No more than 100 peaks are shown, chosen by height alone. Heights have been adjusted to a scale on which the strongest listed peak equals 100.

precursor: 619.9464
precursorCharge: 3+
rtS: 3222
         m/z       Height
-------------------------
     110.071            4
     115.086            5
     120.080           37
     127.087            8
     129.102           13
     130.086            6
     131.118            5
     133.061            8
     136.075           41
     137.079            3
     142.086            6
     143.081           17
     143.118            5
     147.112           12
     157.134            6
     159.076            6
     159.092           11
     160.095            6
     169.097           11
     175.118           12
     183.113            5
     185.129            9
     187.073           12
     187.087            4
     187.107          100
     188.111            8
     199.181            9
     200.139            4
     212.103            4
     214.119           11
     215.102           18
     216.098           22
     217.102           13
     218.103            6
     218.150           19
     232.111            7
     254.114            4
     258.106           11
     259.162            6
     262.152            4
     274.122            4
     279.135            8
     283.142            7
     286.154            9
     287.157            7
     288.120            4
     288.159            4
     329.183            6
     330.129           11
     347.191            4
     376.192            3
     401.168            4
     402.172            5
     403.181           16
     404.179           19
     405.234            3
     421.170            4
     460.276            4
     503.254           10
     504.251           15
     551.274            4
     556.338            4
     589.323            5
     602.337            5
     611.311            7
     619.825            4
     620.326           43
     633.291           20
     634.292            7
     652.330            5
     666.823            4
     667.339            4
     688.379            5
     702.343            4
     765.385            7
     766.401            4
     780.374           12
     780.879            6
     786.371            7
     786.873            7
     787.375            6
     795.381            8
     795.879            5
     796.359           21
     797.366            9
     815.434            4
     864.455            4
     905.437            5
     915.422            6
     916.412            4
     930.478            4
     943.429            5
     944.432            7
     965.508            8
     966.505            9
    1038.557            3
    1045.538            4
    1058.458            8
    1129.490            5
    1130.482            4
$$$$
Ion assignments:
175.118 y(1)
262.152 y(2)
376.192 y(3)
504.251 y(4)
633.291 y(5)
796.359 y(6)
943.429 y(7)
1058.458 y(8)
1129.490 y(9)
143.081 b(2)
214.119 b(3)
915.422 b(10)
115.086 a(2)
288.120 SEA internal
329.183 AAVS internal
330.129 EAE internal
401.168 EAEA internal
421.170 YEQ internal
120.080 imm. F
136.075 imm. Y
137.079 imm. Y+i
634.292 y(5)+i
797.366 y(6)+i
Call: AAAVSEAEADFYEQNSR
Estimated confidence: 0.99
Calculated monoisotopic mass: 1856.8177 Da; Mass error: -0.2 ppm; Share of listed intensity explained: 28%; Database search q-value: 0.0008; Species: Homo sapiens; Observed mass: 1856.817 Da

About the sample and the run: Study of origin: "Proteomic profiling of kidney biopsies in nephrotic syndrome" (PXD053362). The sample under study is from Homo sapiens. Sample details: material: laser-microdissected kidney biopsy tissue (FFPE); clinical group: idiopathic nephrotic syndrome. The peptides come from proteins digested with trypsin. Which instrument and fragmentation? Orbitrap Exploris 480 and HCD.